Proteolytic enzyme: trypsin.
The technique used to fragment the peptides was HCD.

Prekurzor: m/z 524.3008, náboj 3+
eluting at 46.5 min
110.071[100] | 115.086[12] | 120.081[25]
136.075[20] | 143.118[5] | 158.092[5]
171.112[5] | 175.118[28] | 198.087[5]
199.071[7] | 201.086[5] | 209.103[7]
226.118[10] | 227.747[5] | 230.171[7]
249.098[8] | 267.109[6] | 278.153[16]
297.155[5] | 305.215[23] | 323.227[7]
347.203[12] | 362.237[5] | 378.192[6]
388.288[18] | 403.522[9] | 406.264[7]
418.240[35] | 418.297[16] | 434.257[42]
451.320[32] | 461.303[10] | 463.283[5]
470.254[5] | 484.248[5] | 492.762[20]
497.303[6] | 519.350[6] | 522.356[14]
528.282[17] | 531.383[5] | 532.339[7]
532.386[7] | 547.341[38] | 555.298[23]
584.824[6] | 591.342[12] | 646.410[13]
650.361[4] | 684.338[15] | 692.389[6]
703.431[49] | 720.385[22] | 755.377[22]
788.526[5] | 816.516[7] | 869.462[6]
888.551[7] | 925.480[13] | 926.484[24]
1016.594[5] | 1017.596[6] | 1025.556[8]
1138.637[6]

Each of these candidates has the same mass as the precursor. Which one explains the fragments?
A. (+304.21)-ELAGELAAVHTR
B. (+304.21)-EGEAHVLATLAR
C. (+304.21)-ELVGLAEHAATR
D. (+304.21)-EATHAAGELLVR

C, peptide (+304.21)-ELVGLAEHAATR.

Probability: 99%
Fragment matches: 110.071 -> H immonium | 143.118 -> internal GL-CO | 158.092 -> y1-NH3 | 171.112 -> internal GL | 175.118 -> y1 | 201.086 -> internal AE | 209.103 -> internal HA | 249.098 -> internal EH-H2O | 267.109 -> internal EH | 278.153 -> y5++ | 305.215 -> tag ion | 347.203 -> y3 | 378.192 -> y7++ | 406.264 -> a1 | 418.240 -> y4 | 434.257 -> b1 | 519.350 -> a2 | 547.341 -> b2 | 555.298 -> y5 | 646.410 -> b3 | 684.338 -> y6 | 703.431 -> b4 | 755.377 -> y7 | 816.516 -> b5 | 925.480 -> y9 | 1016.594 -> b7